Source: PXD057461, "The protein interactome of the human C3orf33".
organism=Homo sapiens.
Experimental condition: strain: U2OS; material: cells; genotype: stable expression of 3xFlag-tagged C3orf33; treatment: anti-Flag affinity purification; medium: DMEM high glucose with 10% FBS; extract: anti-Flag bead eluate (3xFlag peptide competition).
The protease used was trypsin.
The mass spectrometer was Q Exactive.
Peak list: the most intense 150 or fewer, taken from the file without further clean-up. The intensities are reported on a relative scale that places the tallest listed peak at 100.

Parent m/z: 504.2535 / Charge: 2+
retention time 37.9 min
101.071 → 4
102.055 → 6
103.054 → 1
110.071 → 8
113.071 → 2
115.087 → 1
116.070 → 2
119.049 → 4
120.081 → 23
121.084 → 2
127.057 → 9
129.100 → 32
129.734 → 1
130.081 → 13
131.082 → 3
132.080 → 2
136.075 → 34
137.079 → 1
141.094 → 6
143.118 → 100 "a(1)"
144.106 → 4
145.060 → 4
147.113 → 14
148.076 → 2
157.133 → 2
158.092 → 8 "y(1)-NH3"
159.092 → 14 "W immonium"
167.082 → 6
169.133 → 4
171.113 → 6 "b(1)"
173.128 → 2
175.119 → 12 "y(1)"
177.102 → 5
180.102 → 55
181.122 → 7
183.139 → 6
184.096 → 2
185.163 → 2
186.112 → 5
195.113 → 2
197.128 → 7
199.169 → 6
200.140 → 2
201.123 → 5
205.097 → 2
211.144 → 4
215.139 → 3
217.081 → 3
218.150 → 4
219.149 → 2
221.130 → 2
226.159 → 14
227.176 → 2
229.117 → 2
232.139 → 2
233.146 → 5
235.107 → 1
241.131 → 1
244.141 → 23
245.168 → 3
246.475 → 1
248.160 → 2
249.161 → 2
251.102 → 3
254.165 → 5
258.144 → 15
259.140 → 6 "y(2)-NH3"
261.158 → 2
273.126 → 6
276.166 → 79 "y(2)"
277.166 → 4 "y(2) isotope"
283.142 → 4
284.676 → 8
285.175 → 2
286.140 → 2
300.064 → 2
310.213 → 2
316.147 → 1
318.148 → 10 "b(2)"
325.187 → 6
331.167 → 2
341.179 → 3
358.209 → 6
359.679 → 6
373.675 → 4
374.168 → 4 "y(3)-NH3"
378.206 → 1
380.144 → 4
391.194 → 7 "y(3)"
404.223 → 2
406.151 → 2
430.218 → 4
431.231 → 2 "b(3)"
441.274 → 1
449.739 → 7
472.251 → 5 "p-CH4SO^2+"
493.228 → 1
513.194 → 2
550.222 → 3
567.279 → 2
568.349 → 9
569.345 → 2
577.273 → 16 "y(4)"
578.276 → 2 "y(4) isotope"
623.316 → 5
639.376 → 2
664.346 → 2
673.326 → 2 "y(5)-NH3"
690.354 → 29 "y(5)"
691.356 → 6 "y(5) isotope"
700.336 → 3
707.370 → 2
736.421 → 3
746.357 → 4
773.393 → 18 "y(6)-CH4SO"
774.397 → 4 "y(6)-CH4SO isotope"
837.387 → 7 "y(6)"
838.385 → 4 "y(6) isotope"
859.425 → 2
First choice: (cam)-LM(ox)IWDTR
Reliability: very likely, 90%
Could also be: none close
Modifications: carbamidomethylation on the N-terminus and oxidation on M2
Elemental formula: C44H70N12O13S
Calculated mass: 1006.4906 Da
Precursor mass error: +1.8 ppm
Intensity explained: 40%
Residues whose order the peaks leave open: none